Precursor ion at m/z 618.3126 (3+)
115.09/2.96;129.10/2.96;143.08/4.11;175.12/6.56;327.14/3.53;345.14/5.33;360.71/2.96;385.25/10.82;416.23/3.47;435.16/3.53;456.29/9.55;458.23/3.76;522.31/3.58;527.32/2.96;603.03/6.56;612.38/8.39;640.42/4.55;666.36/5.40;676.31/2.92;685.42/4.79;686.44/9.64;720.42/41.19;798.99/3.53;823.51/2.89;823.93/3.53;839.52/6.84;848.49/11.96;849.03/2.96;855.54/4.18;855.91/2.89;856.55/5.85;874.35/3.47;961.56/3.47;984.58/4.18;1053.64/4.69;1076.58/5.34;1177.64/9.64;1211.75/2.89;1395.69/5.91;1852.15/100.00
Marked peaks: 175.12 is y1; 385.25 is y3; 522.31 is y4; 720.42 is y6; 360.71 is y6(2+); 848.49 is y7; 961.56 is y8; 1076.58 is y9; 1177.64 is y10; 1395.69 is y12; 855.91 is y15(2+); 143.08 is b2; 345.14 is b4; 458.23 is b5; 676.31 is b7; 416.23 is y7-NH3(2+); 823.93 is y15-CH4SO(2+); 327.14 is b4-H2O; 874.35 is b9-H2O; 115.09 is a2
Peptide: AASDIAM[+15.9949]TDLQPTHPIR [99%]
Mass error: +0.6 ppm; Cleavages seen: 11 of 16; Order not fixed by the main ion series: S3-D4, A6-M7, P12-T13, P15-I16

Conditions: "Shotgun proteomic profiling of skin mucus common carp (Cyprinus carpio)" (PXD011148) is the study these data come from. The sample material stems from Cyprinus carpio. Experimental condition: material: skin mucus; treatment: Ichthyophthirius multifiliis exposure by cohabitation; time: 9 days post-exposure; group: exposed 9 days. Enzyme: trypsin. MS instrument: TripleTOF 5600.